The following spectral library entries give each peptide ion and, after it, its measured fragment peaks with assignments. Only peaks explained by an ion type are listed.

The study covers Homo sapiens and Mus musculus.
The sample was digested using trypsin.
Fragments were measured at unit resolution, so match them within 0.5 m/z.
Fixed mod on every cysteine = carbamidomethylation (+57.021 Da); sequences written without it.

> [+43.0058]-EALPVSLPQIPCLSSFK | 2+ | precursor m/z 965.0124
1635.94, 4 b15
1573.98, 9 y14 M+1
1573.04, 7 y14
1377.97, 4 y12 M+1
1377.08, 11 y12
1290.98, 3 y11 M+1
1289.91, 11 y11
1177.75, 49 y10 M+1
1176.73, 100 y10
1092.84, 11 b10 M+1
1091.69, 33 b10
1073.74, 5 b10-18
951.75, 8 y8
879.02, 18 y16^2
843.78, 7 y15^2
839.57, 12 y7 M+1
838.48, 51 y7
787.14, 80 y14^2
753.47, 7 b7
738.48, 4 y13^2
736.52, 5 b7-18 M+1
735.35, 37 b7-18
640.42, 3 b6
622.53, 8 b6-18
553.43, 9 b5
357.10, 8 b3
Reliability: fairly confident, 90%